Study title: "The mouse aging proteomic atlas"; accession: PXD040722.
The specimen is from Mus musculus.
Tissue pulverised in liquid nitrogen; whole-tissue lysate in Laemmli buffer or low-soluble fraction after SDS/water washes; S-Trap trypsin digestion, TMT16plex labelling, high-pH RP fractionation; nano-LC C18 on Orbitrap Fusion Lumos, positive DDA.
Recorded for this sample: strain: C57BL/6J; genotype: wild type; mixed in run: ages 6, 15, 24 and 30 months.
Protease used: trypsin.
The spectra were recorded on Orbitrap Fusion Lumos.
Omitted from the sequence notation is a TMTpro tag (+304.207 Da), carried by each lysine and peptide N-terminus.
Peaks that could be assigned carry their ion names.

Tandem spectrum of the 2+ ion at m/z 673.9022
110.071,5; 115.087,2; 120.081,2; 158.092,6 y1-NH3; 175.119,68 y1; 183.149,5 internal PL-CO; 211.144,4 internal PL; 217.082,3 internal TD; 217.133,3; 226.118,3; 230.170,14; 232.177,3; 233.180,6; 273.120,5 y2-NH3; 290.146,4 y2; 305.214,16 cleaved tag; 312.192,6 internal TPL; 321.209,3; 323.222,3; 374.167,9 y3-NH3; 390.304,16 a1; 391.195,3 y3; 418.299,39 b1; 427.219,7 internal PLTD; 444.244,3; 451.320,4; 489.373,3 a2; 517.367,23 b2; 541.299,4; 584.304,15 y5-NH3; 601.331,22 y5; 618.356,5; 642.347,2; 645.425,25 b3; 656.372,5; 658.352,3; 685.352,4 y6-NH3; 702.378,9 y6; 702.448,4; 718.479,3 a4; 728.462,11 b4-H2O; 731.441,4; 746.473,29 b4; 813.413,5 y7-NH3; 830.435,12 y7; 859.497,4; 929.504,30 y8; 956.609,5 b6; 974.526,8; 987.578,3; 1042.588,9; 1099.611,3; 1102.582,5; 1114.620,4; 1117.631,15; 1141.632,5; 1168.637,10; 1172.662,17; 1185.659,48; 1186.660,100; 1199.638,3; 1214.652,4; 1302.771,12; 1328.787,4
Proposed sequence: LVQTPLTDR - confident
Modified residues: only the fixed ones; Chemical formula: C53[13C]7H104N14[15N]2O18; Theoretical neutral mass: 1345.7890 Da; Backbone bonds with an ion: 7 of 8; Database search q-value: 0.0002; Protein match: Cytoplasmic dynein 1 heavy chain 1 (Dync1h1, Q9JHU4); Location: 1877-1885; Species: Mus musculus; Neutral mass: 1345.790 Da; Order taken from the database: P5-L6